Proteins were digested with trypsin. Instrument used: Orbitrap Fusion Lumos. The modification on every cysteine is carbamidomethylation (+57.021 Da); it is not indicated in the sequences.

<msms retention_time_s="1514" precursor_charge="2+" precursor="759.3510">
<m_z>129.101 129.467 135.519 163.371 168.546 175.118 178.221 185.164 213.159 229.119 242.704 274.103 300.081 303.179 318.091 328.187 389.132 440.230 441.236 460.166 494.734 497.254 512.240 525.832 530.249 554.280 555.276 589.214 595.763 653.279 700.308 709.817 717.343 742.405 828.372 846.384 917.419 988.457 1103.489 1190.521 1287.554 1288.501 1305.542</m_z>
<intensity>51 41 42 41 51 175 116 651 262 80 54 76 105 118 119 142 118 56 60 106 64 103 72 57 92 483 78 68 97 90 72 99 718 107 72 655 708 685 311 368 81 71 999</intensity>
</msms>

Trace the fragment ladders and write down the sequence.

The neutral mass is 1516.687 Da for the 2+ precursor at m/z 759.3510.

Take water plus a proton (19.018) as the start and read the y series from the C-terminus:
y1 175.118: +156.100 = R
y2 303.179: +128.061 = Q
y3 440.230: +137.051 = H
y4 497.254: +57.024 = G
y5 554.280: +57.026 = G
y6 717.343: +163.063 = Y
y7 846.384: +129.041 = E
y8 917.419: +71.035 = A
y9 988.457: +71.038 = A
y10 1103.489: +115.032 = D
y11 1190.521: +87.032 = S
y12 1305.542: +115.021 = D
Whole peptide (MH+) minus the last y ion: 212.15 = a gap, perhaps L/I + V

Reading from the N-terminal end, the b series starts at a proton (1.007):
b2 213.159: +212.152 = a gap, perhaps L/I + V
b3 328.187: +115.028 = D
b5 530.249: +202.062 = a gap, perhaps A + M, or D + S

Putting the steps together: [gap 212.152]DSDAAEYGGHQR. This is not a full sequence.

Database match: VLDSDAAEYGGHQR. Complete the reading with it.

VL accounts for the 212.152 gap (calc. 212.152).
The peptide's calculated mass is 1516.691 Da.

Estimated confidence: confident, 99%
Ion assignments:
1305.542	y12
717.343	y6
917.419	y8
988.457	y9
846.384	y7
185.164	a2
554.280	y5
1190.521	y11
1103.489	y10
213.159	b2
175.118	y1
328.187	b3
318.091	internal DSD
389.132	internal DSDA
303.179	y2
300.081	internal DSD-H2O
497.254	y4
709.817	y13^2+
595.763	y11^2+
530.249	b5
653.279	y12^2+
1287.554	y12-H2O
229.119	internal LD
274.103	internal SDA
700.308	y6-NH3
512.240	b5-H2O
828.372	y7-H2O
1288.501	y12-NH3
494.734	y9^2+
440.230	y3